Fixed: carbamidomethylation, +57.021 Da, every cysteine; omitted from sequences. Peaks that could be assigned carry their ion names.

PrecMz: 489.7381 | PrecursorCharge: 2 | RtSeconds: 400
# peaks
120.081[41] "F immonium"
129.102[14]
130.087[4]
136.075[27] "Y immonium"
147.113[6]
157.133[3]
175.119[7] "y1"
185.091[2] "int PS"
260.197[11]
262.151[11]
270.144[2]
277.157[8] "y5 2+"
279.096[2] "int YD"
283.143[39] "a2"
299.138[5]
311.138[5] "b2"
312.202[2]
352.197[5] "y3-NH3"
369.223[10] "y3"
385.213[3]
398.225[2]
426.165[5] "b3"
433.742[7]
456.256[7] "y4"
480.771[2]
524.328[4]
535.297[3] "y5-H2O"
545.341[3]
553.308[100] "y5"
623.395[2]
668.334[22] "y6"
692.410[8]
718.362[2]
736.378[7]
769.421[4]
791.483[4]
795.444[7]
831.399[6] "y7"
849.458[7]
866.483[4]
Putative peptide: FYDPSPPR
How sure: confident, 99%
Mods: none; Calculated mass: 977.4607 Da; Cleavages seen: 6 of 7; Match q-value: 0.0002; Precursor neutral mass: 977.462 Da; Order not shown by the fragments: none

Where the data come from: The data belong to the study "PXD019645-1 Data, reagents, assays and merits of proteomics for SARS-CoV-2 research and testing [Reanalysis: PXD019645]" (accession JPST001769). Peptides were generated by digestion with trypsin. Recorded on Orbitrap Fusion Lumos.